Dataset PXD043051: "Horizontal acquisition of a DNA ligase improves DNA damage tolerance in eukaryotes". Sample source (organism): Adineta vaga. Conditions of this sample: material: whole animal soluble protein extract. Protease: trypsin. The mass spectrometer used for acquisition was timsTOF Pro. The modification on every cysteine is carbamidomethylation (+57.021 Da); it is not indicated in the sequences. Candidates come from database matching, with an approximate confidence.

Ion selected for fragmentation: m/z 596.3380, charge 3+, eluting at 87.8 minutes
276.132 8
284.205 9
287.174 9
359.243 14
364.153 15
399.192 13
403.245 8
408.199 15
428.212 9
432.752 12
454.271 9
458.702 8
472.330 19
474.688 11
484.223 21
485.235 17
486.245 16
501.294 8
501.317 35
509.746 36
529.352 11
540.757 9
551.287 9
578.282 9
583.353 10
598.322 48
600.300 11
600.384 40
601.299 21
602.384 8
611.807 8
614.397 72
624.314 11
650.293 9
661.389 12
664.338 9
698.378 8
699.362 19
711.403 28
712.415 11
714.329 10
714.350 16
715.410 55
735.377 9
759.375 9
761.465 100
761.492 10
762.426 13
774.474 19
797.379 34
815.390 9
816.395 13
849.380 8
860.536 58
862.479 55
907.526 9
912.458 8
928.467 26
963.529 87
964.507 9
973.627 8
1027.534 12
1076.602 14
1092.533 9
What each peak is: y3 359.243, y4 472.330, y5 600.384, y6 715.410, y7 862.479, y8 963.529, y9 1076.602, b7 598.322, b8 711.403, y5-NH3 583.353, y6-NH3 698.378, b10-H2O 907.526, internal TFD 364.153, internal DQLA 428.212
Proposed sequence: ILGAGGEILTFDQLALR
Probability correct: 99%
Could also be: n/a
Modified residues: none
Elemental formula: C81H135N21O24
Precursor mass error: -3.8 ppm
Share of listed intensity explained: 33%
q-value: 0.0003
Residues whose order the peaks leave open: I1-E7, A15-R17